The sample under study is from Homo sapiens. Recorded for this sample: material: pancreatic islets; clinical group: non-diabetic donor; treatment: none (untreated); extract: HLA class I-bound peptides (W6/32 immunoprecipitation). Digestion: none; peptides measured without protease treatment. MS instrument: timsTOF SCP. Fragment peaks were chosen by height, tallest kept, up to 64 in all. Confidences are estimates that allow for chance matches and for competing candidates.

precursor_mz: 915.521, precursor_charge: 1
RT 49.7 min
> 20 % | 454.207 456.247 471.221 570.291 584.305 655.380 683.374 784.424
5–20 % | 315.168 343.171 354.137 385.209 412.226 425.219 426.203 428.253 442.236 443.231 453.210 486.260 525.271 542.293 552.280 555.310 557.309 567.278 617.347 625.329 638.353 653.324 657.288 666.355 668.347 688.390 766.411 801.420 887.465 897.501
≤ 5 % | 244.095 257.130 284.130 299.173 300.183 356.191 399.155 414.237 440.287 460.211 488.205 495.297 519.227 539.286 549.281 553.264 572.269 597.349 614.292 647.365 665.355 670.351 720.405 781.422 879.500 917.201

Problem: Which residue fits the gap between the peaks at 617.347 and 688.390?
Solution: gap=71.043; residue=alanine (A); residue mass=71.037

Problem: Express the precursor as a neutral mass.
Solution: 914.514 Da; that is (m/z − 1.00728) times 1.

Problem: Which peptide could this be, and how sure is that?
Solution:
1. VQAGDVITI (confidence 99%)

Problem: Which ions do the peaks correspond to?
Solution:
244.095	AGD internal
257.130	QAG internal
299.173	b3
356.191	b4
385.209	GDVI internal
443.231	a5
453.210	b5-H2O
471.221	b5
542.293	a6
552.280	b6-H2O
553.264	b6-NH3
570.291	b6
617.347	y6
655.380	a7
665.355	b7-H2O
666.355	b7-NH3
683.374	b7
688.390	y7
766.411	b8-H2O
784.424	b8
897.501	precursor-H2O